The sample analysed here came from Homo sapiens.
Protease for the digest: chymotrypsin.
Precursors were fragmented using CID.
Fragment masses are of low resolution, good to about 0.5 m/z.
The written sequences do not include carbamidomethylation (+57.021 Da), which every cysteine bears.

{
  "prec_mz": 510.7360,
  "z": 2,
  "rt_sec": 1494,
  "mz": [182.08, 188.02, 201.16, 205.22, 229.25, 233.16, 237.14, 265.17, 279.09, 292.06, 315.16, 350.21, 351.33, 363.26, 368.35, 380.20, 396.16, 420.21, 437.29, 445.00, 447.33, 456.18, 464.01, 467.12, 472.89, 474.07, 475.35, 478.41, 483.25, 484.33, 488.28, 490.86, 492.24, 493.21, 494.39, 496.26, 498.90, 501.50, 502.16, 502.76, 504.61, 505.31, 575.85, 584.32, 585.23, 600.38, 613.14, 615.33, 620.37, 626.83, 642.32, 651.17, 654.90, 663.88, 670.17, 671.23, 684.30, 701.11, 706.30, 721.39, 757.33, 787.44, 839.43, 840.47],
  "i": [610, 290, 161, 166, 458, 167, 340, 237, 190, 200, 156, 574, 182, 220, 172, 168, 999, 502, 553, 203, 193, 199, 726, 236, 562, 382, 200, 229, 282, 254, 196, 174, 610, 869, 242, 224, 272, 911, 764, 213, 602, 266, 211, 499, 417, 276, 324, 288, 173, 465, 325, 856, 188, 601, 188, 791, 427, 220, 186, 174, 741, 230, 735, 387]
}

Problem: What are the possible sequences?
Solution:
#1 VTNPDGSPAY 99%

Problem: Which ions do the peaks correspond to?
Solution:
  501.50 parent-H2O 2+
  839.43 b9
  182.08 y1
  350.21 y3
  437.29 y4
  584.32 b6
  840.47 b9 isotope
  706.30 y7
  351.33 y3 isotope
  201.16 b2
  315.16 b3

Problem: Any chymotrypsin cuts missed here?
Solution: No site was missed.

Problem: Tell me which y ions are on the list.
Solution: y1, y3, y4 and y7.

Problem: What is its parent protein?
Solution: Complement C3 (C3, P01024), residues 376 to 385.

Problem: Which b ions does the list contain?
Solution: b2, b3, b6 and b9.